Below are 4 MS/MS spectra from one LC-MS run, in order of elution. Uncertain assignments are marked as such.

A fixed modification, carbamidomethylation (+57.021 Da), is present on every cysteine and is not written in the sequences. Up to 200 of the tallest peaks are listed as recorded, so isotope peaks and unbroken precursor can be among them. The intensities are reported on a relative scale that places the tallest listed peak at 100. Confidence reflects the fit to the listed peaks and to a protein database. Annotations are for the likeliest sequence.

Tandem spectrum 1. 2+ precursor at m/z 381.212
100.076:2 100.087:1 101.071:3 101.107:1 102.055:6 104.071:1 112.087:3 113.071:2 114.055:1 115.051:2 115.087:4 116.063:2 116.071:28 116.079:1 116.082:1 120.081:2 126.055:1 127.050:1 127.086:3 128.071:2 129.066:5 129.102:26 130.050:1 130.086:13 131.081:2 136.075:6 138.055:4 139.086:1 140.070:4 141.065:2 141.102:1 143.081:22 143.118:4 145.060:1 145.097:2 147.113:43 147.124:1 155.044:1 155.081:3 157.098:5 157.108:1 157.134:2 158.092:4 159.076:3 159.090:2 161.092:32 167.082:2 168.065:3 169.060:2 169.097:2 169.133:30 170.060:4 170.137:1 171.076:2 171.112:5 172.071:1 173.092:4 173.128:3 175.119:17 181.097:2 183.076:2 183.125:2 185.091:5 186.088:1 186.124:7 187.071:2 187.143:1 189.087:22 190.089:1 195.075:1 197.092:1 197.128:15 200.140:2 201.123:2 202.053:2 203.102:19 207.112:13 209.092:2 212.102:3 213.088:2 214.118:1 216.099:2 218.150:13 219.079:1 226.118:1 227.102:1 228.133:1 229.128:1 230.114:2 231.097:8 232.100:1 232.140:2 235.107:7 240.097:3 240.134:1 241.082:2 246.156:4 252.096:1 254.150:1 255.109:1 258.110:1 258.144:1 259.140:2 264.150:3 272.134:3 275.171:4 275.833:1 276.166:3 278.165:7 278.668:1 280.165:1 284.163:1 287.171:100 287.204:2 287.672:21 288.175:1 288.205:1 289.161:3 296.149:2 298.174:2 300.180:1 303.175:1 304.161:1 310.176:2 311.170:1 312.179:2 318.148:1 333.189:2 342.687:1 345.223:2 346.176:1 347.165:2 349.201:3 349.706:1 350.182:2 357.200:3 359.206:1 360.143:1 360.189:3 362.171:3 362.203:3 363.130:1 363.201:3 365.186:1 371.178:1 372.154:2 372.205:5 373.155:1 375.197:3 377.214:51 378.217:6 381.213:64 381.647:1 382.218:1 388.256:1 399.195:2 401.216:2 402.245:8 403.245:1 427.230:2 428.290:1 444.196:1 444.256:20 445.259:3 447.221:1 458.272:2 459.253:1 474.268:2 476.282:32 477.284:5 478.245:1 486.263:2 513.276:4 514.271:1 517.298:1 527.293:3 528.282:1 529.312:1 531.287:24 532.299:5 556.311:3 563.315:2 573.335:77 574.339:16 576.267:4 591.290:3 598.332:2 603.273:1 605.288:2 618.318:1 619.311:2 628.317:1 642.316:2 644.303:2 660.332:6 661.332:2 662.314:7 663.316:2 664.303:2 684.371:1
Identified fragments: 287.171 (y5++), 573.335 (y5+), 381.213 (prec++), 377.214 (y3+), 161.092 (a2+), 476.282 (y4+), 169.133 (int PV-CO), 189.087 (b2+), 287.672 (y5++ isotope), 203.102 (int TT), 175.119 (y1+), 574.339 (y5+ isotope), 197.128 (int PV), 278.165 (y5-H2O++), 378.217 (y3+ isotope), 372.205 (prec-H2O++), 477.284 (y4+ isotope), 185.091 (int TT-H2O), 158.092 (y1-NH3+), 556.311 (y5-NH3+), 276.166 (y2+), 173.128 (int VT-CO), 112.087 (imm. R-NH3), 360.189 (y3-NH3+), 201.123 (int VT), 458.272 (y4-H2O+), 259.140 (y2-NH3+), 298.174 (int TPV), 171.076 (b2-H2O+), 157.108 (y1-H2O+), 280.165 (int TPV-H2O), 190.089 (b2+ isotope), 170.137 (int PV-CO isotope), 278.668 (y5-H2O++ isotope), 258.144 (a3+), 459.253 (y4-NH3+), 359.206 (y3-H2O+), 288.175 (y5++ 2nd isotope)
Peptide: STPVTTR
Reliability: good, 85%

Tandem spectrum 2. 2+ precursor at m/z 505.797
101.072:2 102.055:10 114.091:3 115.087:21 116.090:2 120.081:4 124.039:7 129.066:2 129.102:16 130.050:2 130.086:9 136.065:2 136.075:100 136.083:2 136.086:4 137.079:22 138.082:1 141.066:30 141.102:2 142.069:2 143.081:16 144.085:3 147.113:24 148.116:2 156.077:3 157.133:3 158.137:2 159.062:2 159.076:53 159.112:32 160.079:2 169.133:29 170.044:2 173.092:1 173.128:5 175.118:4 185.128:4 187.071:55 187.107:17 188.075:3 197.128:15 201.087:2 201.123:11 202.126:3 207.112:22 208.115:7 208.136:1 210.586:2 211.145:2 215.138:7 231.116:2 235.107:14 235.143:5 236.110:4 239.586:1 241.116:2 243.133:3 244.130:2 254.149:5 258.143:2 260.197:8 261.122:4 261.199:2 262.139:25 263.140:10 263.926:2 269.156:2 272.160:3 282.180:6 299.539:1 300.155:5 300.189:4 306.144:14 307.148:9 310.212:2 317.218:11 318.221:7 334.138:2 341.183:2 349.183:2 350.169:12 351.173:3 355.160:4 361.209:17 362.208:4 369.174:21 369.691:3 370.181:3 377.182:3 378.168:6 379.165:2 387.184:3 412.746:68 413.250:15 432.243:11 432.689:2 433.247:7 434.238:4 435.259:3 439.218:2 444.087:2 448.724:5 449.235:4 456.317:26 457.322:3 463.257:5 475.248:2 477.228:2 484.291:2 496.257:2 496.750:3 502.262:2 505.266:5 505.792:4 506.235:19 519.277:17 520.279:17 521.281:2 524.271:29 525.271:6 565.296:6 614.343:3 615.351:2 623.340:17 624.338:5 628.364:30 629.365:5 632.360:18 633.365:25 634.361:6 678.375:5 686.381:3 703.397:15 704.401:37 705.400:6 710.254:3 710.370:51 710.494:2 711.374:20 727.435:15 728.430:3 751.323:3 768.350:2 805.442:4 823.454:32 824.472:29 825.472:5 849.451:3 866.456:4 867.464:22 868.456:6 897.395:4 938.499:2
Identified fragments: 412.746 (y8++), 159.112 (a2+), 628.364 (y6+), 456.317 (y4+), 147.113 (y1+), 369.174 (int PVGD), 187.107 (b2+), 129.102 (y1-H2O+), 413.250 (y8++ isotope), 727.435 (y7+), 130.086 (y1-NH3+), 260.197 (y2+), 565.296 (int PVGDPV), 254.149 (int PVG), 629.365 (y6+ isotope), 457.322 (y4+ isotope), 370.181 (int PVGD isotope), 310.212 (int PVI), 148.116 (y1+ isotope), 261.199 (y2+ isotope)
Peptide: SVPVGDPVIK
Reliability: good, 90%

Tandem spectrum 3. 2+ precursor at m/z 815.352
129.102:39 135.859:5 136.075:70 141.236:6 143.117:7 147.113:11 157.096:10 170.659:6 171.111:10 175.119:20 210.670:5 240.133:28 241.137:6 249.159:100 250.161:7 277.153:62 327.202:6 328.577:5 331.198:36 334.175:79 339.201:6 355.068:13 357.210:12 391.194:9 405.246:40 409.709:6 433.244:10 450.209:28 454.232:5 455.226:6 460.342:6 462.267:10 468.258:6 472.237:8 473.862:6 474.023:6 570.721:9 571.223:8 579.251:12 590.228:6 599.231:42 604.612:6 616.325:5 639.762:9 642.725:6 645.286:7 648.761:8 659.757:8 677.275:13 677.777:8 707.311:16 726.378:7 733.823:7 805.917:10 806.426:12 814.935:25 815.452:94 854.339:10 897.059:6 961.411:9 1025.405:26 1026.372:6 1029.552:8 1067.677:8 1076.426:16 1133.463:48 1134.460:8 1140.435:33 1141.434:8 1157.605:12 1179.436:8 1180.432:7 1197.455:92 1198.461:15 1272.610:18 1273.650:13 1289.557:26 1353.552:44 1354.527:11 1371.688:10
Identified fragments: nothing assigned
Peptide: no peptide assigned

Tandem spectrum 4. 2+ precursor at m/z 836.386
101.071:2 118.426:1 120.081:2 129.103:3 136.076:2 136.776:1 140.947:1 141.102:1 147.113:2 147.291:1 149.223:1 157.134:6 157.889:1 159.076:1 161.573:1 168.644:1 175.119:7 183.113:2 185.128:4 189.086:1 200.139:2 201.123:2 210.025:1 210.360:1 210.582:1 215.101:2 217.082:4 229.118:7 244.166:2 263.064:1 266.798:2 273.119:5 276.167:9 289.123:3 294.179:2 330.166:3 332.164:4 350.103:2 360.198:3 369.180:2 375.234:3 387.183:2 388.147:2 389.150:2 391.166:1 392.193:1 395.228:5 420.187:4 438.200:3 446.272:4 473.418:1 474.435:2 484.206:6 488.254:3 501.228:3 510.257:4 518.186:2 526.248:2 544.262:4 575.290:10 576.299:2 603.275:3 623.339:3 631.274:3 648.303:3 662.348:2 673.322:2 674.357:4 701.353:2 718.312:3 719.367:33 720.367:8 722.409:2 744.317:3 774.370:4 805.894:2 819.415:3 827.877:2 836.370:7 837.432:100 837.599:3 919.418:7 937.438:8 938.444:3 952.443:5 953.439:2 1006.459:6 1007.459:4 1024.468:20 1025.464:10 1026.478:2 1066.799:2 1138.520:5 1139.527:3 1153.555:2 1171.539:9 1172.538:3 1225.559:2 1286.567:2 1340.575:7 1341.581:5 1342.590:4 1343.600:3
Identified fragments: nothing assigned
Peptide: unidentified

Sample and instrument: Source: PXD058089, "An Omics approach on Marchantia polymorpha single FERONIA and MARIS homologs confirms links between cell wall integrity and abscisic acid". In terms of species, the sample is from Marchantia polymorpha. The protease here was trypsin. Measured on Q Exactive Plus (HCD).